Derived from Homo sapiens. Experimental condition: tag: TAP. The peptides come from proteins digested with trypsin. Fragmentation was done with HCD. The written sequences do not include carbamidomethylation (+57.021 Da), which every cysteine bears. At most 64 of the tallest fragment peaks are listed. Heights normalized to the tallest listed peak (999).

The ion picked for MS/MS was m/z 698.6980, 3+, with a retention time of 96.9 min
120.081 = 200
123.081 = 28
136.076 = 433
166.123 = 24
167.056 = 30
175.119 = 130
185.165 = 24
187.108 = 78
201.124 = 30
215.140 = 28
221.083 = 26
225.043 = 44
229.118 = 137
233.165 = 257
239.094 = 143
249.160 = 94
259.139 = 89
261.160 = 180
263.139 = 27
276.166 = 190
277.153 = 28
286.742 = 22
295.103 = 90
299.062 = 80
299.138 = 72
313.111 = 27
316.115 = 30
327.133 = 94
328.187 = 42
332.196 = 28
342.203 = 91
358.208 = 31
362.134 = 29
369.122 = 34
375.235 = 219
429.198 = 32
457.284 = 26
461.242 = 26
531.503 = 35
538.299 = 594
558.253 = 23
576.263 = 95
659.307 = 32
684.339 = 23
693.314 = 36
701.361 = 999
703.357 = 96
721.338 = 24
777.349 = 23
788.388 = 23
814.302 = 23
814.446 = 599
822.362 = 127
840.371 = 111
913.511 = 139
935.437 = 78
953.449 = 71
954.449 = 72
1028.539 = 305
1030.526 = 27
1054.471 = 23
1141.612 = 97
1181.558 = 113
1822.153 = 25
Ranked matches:
* FLAEDYTLLDVLYYVTR - 99%
Molecular formula: C100H148N20O29; Precursor error: +0.0 ppm; Bonds covered: 14 of 16; Organism: Homo sapiens; Observed mass: 2093.072 Da; Stretches of unproven order: F1-L2, Y6-T7
Peak assignments: 120.081 = Imm-F | 136.076 = Imm-Y | 175.119 = y1 | 201.124 = int VT | 215.140 = int TL | 229.118 = int LD | 233.165 = a2 | 249.160 = int LY-CO | 259.139 = y2-NH3 | 261.160 = b2 | 263.139 = int YV | 276.166 = y2 | 277.153 = int LY | 299.138 = int YY-CO | 316.115 = int AED | 327.133 = int YY | 328.187 = int LDV | 332.196 = b3 | 342.203 = int LLD | 358.208 = y3-NH3 | 375.235 = y3 | 429.198 = int LAED | 461.242 = b4 | 538.299 = y4 | 558.253 = b5-H2O | 576.263 = b5 | 684.339 = y5-NH3 | 701.361 = y5 | 814.446 = y6 | 822.362 = b7-H2O | 840.371 = b7 | 913.511 = y7 | 935.437 = b8-H2O | 953.449 = b8 | 954.449 = b8 isotope | 1028.539 = y8 | 1141.612 = y9 | 1181.558 = b10